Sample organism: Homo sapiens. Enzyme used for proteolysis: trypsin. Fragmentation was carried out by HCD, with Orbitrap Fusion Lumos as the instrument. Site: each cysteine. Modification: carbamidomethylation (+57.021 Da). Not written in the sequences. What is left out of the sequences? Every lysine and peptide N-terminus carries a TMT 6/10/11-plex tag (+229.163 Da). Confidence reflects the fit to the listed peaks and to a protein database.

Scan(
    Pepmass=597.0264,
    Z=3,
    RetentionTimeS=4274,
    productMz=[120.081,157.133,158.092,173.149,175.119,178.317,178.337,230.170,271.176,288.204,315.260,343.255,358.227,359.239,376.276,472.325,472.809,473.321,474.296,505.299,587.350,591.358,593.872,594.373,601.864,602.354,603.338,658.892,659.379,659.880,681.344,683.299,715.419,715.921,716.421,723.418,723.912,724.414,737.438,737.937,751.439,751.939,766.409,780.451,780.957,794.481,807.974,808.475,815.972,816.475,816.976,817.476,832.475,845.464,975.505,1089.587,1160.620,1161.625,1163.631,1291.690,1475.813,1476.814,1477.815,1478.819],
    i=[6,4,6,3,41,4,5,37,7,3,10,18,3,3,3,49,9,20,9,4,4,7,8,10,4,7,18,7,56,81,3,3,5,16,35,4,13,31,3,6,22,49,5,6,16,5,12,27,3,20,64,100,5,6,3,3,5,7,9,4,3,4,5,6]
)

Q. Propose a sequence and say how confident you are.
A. IMELEKDLALR (prob. 99%)

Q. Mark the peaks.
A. 158.092 is y1-17; 175.119 is y1; 230.170 is intact tag; 271.176 is y2-17; 288.204 is y2; 315.260 is a1; 343.255 is b1; 359.239 is y3; 472.325 is y4; 472.809 is y6^2; 474.296 is b2; 587.350 is y5; 591.358 is parent-17^3; 593.872 is y8^2; 594.373 is y8^2 iso1; 601.864 is b6^2; 603.338 is b3; 659.379 is b7^2; 659.880 is b7^2 iso1; 715.419 is int LEKD; 715.921 is b8^2; 716.421 is b4; 723.912 is y10^2; 751.439 is b9^2; 807.974 is b10^2; 845.464 is b5